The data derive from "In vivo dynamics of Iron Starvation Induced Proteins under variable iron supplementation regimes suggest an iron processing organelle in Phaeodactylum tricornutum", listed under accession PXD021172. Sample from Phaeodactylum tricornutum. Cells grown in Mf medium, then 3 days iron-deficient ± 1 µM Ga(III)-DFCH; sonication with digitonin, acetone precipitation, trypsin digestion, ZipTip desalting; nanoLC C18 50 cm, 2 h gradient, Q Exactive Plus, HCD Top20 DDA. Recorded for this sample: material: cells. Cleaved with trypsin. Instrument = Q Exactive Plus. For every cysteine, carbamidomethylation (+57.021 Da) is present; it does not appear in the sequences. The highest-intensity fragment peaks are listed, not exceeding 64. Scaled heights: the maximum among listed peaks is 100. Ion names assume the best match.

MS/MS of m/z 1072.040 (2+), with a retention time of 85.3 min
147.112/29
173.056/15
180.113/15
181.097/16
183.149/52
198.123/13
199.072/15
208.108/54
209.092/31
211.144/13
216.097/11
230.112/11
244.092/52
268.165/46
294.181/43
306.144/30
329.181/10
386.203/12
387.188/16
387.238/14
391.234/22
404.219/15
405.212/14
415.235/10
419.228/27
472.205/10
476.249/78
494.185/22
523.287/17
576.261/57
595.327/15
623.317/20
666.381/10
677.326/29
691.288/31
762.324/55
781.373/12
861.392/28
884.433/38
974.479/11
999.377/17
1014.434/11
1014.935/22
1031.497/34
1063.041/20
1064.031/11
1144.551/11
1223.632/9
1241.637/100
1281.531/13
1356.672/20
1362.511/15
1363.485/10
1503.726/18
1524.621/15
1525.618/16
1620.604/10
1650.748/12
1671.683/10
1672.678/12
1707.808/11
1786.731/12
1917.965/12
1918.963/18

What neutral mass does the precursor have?
2142.065 Da = 2 × (m/z − 1.00728).

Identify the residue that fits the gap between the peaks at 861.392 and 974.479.
Gap 113.087: leucine or isoleucine (L/I), residue mass 113.084.

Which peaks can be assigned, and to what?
{"1241.64": "y12", "476.25": "b5-NH3", "576.26": "y5", "762.32": "y7", "208.11": "b2-H2O", "183.15": "int. PL-CO", "244.09": "int. DQ", "268.17": "int. PLG", "884.43": "b8-H2O", "1031.50": "y10", "209.09": "b2-NH3", "691.29": "y6", "306.14": "b3-NH3", "147.11": "y1", "677.33": "int. PLGFFD", "861.39": "y8", "419.23": "b4-NH3", "1063.04": "prec-H2O^2+", "1356.67": "y13", "623.32": "b6-NH3", "1503.73": "y14", "1918.96": "y18 isotope", "387.19": "y3-NH3", "404.22": "y3", "173.06": "int. DG", "211.14": "int. PL", "198.12": "a2", "1917.97": "y18", "386.20": "y3-H2O", "974.48": "y9", "1707.81": "y16", "216.10": "int. DQ-CO", "415.24": "int. PLGF", "1223.63": "y12-H2O"}

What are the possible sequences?
QPPLGFFDPLGLVADGDQEK [almost certain]

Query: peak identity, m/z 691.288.
Identity of m/z 691.288: y6 - the last 6 residues (DGDQEK), charge 1+.

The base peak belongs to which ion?
For m/z 1241.637, the assignment is y12: the last 12 residues (PLGLVADGDQEK), charge 1+.